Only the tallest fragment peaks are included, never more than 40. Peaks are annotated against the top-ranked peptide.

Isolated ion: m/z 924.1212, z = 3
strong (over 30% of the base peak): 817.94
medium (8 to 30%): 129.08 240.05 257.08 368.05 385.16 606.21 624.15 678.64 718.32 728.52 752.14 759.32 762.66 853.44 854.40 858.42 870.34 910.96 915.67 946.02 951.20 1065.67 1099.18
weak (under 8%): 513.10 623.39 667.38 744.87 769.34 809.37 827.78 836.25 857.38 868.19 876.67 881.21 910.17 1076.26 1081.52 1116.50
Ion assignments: 769.34 y16++, 817.94 y17++, 910.96 y20++, 946.02 y21++, 240.05 b2, 368.05 b3, 624.15 b5, 752.14 b6, 951.20 b8, 1076.26 b22++, 129.08 y1-H2O, 257.08 y2-H2O, 836.25 y8-NH3, 606.21 b5-H2O, 853.44 y8 or y18++
Possible sequences: {"[-17.0265]-QQQQQQQAGGAPPTSAAGSLPHGTSVQK": "90%"}
PTMs: cyclisation to pyroglutamate on the N-terminus
Molecular formula: C115H184N38O42
Calculated monoisotopic mass: 2769.3430 Da
Intensity explained: 51%
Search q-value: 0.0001
Organism: Drosophila melanogaster
Observed mass: 2769.342 Da
Residues the ladder does not order: Q1-Q2, G9-A11, P13-H22, G23-K28

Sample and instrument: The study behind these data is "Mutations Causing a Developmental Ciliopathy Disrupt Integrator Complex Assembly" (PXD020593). The study's record names Drosophila melanogaster and Homo sapiens. Conditions of this sample: strain: S2. Protease for the digest: trypsin. The mass spectrometer used for acquisition was Orbitrap Fusion. The fragment scans are low resolution (about ±0.5 m/z).